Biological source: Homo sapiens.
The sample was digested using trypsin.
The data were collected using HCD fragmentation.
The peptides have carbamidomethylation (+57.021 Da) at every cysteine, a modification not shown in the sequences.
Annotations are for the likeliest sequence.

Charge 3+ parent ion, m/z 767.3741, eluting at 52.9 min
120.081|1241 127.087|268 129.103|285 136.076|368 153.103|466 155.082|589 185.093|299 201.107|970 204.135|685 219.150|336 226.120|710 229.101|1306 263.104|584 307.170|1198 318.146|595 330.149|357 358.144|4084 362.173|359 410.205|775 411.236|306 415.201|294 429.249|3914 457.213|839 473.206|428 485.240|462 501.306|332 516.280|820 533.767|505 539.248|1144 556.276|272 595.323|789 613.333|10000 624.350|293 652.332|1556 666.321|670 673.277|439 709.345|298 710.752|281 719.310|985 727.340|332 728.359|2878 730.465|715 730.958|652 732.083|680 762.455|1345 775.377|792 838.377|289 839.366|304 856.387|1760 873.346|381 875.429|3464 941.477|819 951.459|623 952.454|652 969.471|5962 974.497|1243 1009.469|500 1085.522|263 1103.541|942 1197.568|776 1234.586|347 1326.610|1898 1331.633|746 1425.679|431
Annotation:
y6: 613.333
b9: 969.471
int. PME: 358.144
y4: 429.249
y8: 875.429
y7: 728.359
b12: 1326.610
b8: 856.387
int. PPSQEI: 652.332
int. PM: 229.101
y9: 974.497
immonium F: 120.081
y6^2: 307.170
int. PPSQE: 539.248
int. PMEVFD: 719.310
int. PM-CO: 201.107
y10: 1103.541
int. PMEV: 457.213
y5: 516.280
a9: 941.477
y6-H2O: 595.323
b11: 1197.568
int. PPSQ: 410.205
y12: 1331.633
int. PQ: 226.120
y2: 204.135
y12^2: 666.321
b9-H2O M+1: 952.454
b9-H2O: 951.459
b3: 318.146
b2: 155.082
int. FD: 263.104
b13: 1425.679
immonium Y: 136.076
int. VFD: 362.173
y11: 1234.586
b7: 727.340
y4-H2O: 411.236
b8-NH3: 839.366
int. PS: 185.093
b4: 415.201
b8-H2O: 838.377
y1-H2O: 129.103
a2: 127.087
y10-H2O: 1085.522
Interpretation: GPYPPSQEIPMEVFDPSPQGK
Certainty: secure
Mods: none; Precursor mass error: +7.6 ppm; Explained intensity: 86%; Cleavages seen: 15 of 20; Protein's organism: Homo sapiens; Stretches of unproven order: G1-P2, P5-Q7, P18-Q19, G20-K21